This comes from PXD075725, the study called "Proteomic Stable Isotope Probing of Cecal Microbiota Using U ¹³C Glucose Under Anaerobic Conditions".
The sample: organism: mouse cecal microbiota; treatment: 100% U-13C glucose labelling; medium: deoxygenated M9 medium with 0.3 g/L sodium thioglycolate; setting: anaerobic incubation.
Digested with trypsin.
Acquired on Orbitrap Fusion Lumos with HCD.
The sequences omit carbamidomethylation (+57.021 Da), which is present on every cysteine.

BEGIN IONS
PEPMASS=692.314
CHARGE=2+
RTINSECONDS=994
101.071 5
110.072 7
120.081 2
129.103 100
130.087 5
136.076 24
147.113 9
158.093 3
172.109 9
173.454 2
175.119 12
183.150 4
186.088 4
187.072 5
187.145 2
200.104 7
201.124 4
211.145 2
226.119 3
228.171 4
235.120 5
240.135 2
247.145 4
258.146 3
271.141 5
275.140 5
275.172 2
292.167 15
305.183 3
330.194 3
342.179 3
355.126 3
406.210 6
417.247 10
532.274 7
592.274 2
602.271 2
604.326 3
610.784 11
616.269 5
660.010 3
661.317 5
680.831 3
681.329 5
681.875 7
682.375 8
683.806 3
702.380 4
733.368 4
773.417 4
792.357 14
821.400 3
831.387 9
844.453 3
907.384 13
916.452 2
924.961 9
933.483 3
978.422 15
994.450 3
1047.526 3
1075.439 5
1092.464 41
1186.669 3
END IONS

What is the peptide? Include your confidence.
YKNADMEDLER 99%

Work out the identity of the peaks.
ion	m/z
imm(Y)	136.076
y1-NH3	158.093
y1	175.119
NA internal	186.088
AD internal	187.072
b2-NH3	275.140
b2	292.167
b3	406.210
y3	417.247
y4	532.274
b5	592.274
y10-NH3 2+	602.271
y10 2+	610.784
y5	661.317
parent-NH3 2+	683.806
y6	792.357
y7	907.384
y8	978.422
y9-NH3	1075.439
y9	1092.464

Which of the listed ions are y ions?
y1, y3, y4, y5, y6, y7, y8, y9 and y10.

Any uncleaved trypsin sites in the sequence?
Missed cleavages: 1; C-terminal to K2.

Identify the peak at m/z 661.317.
It is y5 at m/z 661.317: the last 5 residues (EDLER), charge 1+.